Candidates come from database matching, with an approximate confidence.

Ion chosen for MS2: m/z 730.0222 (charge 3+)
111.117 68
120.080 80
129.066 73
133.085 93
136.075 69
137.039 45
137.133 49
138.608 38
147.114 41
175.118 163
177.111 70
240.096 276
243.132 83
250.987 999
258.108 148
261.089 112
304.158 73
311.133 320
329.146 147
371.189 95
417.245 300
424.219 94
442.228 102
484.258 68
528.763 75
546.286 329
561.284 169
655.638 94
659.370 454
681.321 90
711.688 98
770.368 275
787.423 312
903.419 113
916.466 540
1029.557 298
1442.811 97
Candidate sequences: {"EQALQEAMEQLEQLELER selected as M+1": 0.90}
Share of listed intensity explained: 64% | Stretches of unproven order: E1-Q2, Q5-A7, M8-Q10
Fragment annotation: [(916.466, "y7"), (659.370, "y5"), (546.286, "y4"), (311.133, "b3-18"), (787.423, "y6"), (417.245, "y3"), (1029.557, "y8"), (240.096, "b2-18"), (770.368, "b7"), (175.118, "y1"), (258.108, "b2"), (329.146, "b3"), (261.089, "internal-ME"), (442.228, "b4"), (371.189, "internal-LQE"), (424.219, "b4-18"), (681.321, "b6-18"), (243.132, "internal-LE"), (304.158, "y2")]

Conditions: The sample originates from Homo sapiens. The digestion used trypsin. The fragmentation method was HCD.